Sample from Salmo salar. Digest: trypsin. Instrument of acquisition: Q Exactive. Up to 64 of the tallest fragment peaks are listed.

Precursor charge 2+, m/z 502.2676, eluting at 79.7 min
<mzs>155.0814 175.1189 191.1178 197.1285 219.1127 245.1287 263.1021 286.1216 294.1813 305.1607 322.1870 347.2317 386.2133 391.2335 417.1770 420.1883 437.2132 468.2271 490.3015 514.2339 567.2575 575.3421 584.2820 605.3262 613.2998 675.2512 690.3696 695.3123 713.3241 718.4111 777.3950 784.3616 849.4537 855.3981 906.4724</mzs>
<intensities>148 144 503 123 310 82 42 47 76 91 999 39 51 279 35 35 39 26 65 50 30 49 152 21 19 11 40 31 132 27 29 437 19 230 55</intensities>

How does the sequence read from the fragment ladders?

For the precursor at m/z 502.2676 in charge state 2+, the neutral mass is 1002.521 Da.

y series, read from the C-terminus, starting from water plus a proton (19.018):
y2 294.1813: +275.1635 = a gap consistent with F + K
y3 391.2335: +97.0522 = P
y4 490.3015: +99.0680 = V
y5 605.3262: +115.0247 = D
y6 718.4111: +113.0849 = L/I
y7 849.4537: +131.0426 = M
y8 906.4724: +57.0187 = G
From the last y ion up to MH+: 97.06 = P

Start at 1.007 (a proton) and follow the b series from the N-terminus:
b2 155.0814: +154.0741 = a gap consistent with G + P
b3 286.1216: +131.0402 = M
b5 514.2339: +228.1123 = a gap consistent with D + L/I, or E + V, or M + P
b6 613.2998: +99.0659 = V
MH+ less water exceeds the last b ion by 372.22, corresponding to unidentified residues

Reading, N- to C-terminus: PGMLDVP[275.1635] (unresolved stretches are given as masses). L is written for L/I.

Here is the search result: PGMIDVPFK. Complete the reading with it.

275.1635: FK, 275.163 by calculation
Calculated mass 1002.521 Da; observed 1002.521 Da.

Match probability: 99%
Fragment annotation: 391.2335 = y3; 155.0814 = b2; 294.1813 = y2; 490.3015 = y4; 906.4724 = y8; 514.2339 = b5; 286.1216 = b3; 718.4111 = y6; 605.3262 = y5; 849.4537 = y7; 613.2998 = b6